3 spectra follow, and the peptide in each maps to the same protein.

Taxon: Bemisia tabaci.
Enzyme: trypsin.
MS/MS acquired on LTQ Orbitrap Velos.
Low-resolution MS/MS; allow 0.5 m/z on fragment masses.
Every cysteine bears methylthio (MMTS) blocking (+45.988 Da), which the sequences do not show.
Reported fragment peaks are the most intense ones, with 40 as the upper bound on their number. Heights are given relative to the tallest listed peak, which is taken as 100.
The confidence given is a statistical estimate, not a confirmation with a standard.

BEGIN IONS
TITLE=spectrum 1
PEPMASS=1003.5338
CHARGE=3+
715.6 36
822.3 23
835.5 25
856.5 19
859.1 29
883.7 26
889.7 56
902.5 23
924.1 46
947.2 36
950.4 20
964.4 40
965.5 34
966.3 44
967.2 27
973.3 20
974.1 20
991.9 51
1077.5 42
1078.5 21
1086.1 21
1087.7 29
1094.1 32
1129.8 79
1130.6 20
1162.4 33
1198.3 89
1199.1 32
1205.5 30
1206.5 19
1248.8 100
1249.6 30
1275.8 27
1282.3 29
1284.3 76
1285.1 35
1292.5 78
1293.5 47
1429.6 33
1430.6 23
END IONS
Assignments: 822.3 b9, 835.5 y7, 856.5 y23^3, 859.1 b17^2, 889.7 y24^3, 902.5 b18^2, 924.1 y16^2, 950.4 b10, 964.4 y8, 966.3 b19^2, 973.3 y17^2, 1077.5 y9, 1078.5 y9 M+1, 1087.7 b21^2, 1094.1 y19^2, 1129.8 y20^2, 1162.4 b12, 1198.3 y21^2, 1205.5 y10, 1206.5 y10 M+1, 1248.8 y22^2, 1282.3 b24^2, 1284.3 y23^2, 1292.5 y11, 1293.5 y11 M+1, 1429.6 y12, 1430.6 y12 M+1
First choice: IGGDVATHAQLVAQAFHSQLEFLELASR
Match confidence: good

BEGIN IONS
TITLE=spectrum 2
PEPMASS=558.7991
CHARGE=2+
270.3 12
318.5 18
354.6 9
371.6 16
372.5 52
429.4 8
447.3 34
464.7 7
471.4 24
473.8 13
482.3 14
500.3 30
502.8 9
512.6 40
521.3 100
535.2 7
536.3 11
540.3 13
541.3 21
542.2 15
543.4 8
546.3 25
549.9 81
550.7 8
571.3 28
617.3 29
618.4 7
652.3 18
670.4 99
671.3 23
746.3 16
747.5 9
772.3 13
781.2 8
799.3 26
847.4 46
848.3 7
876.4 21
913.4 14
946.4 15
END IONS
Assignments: 447.3 y4, 464.7 y9-18^2, 473.8 y9^2, 482.3 b5-18, 500.3 b5, 521.3 b10^2 or y10-18^2, 546.3 y5, 549.9 parent-18^2, 571.3 b6, 617.3 y6, 618.4 y6 M+1, 652.3 b7-18, 670.4 b7, 671.3 b7 M+1, 746.3 y7, 747.5 y7 M+1, 799.3 b8, 847.4 y8, 848.3 y8 M+1, 913.4 b9, 946.4 y9
First choice: GLVTEAVENKG
Match confidence: firm

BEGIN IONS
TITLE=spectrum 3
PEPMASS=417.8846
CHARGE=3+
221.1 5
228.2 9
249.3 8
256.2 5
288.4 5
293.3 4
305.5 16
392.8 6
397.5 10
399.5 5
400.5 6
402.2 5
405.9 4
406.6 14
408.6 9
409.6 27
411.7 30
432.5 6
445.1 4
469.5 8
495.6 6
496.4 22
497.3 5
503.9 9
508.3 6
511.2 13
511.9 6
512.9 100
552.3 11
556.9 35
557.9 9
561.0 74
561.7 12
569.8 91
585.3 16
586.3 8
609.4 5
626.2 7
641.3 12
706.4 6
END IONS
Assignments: 228.2 b2, 256.2 y4^2, 503.9 y9-18^2, 511.2 y4, 512.9 y9^2, 569.8 y10^2
First choice: INSVVLDSCKK
Match confidence: good

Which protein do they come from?
Adenylyl cyclase-associated protein (BEMITA_LOCUS1796, A0A9P0A2S8).

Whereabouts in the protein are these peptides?
IGGDVATHAQLVAQAFHSQLEFLELASR (24-51), INSVVLDSCKK (309-319), GLVTEAVENKG (408-418).

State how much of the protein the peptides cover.
50 of its 418 residues (12%).